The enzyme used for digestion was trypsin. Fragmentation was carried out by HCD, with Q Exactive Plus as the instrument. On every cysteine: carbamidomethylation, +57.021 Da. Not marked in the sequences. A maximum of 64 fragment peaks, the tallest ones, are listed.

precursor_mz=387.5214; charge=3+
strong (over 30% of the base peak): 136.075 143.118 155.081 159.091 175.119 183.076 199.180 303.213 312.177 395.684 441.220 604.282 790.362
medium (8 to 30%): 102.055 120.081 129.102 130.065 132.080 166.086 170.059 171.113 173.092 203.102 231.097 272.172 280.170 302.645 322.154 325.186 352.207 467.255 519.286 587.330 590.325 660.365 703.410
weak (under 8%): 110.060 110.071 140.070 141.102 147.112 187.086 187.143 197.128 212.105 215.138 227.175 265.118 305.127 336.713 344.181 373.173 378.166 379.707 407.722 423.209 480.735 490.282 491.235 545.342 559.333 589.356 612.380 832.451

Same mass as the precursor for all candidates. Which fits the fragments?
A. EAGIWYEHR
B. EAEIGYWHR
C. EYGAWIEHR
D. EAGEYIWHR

A - EAGIWYEHR. Ion matches (b and y): 8 for A, 3 for B, 3 for C and 3 for D.

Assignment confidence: 99%
Fragment matches: 143.118 int(GI-CO) | 159.091 W immonium | 604.282 y4 | 312.177 y2 | 175.119 y1 | 790.362 y5 | 136.075 Y immonium | 441.220 y3 | 395.684 y5++ | 183.076 b2-H2O | 102.055 a1 | 173.092 a2 | 302.645 y4++ | 171.113 int(GI) | 110.071 H immonium | 480.735 y7++ | 423.209 y3-H2O | 212.105 y3-H2O++